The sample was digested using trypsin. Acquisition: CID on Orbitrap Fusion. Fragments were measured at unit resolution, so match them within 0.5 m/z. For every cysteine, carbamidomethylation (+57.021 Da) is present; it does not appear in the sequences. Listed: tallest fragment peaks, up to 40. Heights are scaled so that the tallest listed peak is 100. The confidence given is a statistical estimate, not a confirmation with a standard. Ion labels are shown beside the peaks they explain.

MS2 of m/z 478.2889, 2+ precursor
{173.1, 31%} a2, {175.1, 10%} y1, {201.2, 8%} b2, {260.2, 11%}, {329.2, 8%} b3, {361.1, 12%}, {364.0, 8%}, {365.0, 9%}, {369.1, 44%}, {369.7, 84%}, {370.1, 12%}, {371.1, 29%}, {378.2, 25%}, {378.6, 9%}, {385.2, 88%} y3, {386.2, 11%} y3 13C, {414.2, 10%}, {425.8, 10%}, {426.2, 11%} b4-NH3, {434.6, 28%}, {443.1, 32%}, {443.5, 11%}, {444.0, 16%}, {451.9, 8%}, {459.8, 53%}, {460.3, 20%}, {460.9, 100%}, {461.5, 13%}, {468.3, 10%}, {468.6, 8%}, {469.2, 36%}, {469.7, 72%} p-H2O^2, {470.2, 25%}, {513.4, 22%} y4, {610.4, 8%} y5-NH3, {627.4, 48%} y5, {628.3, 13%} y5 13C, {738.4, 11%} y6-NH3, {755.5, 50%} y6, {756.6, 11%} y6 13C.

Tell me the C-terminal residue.
It is arginine (R).

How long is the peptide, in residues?
Residues: 8.

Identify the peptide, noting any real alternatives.
SLQNKPLR
Match confidence: 99%

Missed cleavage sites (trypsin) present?
None.

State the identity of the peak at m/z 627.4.
m/z: 627.4 | Ion: y5 | Description: the last 5 residues (NKPLR), charge 1+

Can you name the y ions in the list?
y1, y3, y4, y5 and y6.